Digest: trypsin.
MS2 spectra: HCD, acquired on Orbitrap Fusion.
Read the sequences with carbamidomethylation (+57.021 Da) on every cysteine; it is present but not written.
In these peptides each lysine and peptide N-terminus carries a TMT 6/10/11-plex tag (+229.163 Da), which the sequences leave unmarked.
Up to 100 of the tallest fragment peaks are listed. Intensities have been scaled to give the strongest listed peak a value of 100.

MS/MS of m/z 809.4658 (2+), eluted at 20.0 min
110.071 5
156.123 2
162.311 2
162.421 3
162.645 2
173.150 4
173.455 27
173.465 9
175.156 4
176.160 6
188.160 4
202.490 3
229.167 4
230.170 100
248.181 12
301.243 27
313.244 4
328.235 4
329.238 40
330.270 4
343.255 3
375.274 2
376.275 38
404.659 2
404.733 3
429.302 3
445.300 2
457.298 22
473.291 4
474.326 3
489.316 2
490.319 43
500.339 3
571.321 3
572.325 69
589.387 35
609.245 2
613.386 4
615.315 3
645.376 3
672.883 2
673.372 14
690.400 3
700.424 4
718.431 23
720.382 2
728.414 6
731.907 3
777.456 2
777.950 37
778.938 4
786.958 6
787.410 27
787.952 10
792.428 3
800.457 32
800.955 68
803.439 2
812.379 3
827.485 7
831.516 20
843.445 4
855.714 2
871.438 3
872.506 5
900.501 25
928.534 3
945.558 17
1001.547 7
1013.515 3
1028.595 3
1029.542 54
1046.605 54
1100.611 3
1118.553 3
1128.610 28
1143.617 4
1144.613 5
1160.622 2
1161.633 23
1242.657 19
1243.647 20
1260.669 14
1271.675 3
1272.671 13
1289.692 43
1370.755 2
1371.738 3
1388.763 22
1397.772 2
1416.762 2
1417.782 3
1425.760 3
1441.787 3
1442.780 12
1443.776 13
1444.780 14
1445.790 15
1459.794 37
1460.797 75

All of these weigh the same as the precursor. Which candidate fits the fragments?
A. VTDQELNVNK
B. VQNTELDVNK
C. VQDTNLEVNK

Candidate C: VQDTNLEVNK.

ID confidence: 0.99
Labelled peaks: 230.170 (cleaved tag), 572.325 (b3), 800.955 (precursor-NH3++), 1046.605 (y7), 1029.542 (b7), 490.319 (y2), 1289.692 (y9), 329.238 (b1), 376.275 (y1), 589.387 (y3), 800.457 (precursor-H2O++), 1128.610 (b8), 787.410 (b5), 301.243 (a1), 900.501 (b6), 1161.633 (y8), 718.431 (y4), 457.298 (b2), 831.516 (y5), 1242.657 (b9), 945.558 (y6), 673.372 (b4), 1272.671 (y9-NH3), 1001.547 (a7), 1144.613 (y8-NH3), 872.506 (a6), 1143.617 (y8-H2O), 700.424 (y4-H2O), 1028.595 (y7-H2O), 928.534 (y6-NH3), 429.302 (a2), 1100.611 (a8), 1271.675 (y9-H2O), 645.376 (a4)